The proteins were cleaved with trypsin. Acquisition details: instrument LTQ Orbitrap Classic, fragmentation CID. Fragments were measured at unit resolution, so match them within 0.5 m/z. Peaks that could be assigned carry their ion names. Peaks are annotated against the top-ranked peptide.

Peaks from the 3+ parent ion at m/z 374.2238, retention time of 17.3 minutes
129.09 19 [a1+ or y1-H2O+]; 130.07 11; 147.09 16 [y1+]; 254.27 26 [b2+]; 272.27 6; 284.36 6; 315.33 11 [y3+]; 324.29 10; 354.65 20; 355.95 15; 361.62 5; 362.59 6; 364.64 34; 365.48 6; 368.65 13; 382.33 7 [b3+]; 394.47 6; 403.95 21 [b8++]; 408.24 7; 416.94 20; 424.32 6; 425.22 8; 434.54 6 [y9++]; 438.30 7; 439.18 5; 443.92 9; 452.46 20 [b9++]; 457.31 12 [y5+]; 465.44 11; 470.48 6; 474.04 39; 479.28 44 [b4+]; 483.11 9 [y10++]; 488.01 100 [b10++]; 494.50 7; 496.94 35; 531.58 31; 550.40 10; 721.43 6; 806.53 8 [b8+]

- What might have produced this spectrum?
  RPKPGQAAPAK (0.99)

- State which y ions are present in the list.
  y1, y3, y5, y9 and y10.

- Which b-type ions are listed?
  b2, b3, b4, b8, b9 and b10.

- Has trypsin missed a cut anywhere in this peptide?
  The peptide contains none.

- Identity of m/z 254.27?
  m/z 254.27 corresponds to b2+, i.e. the first 2 residues (RP), charge 1+.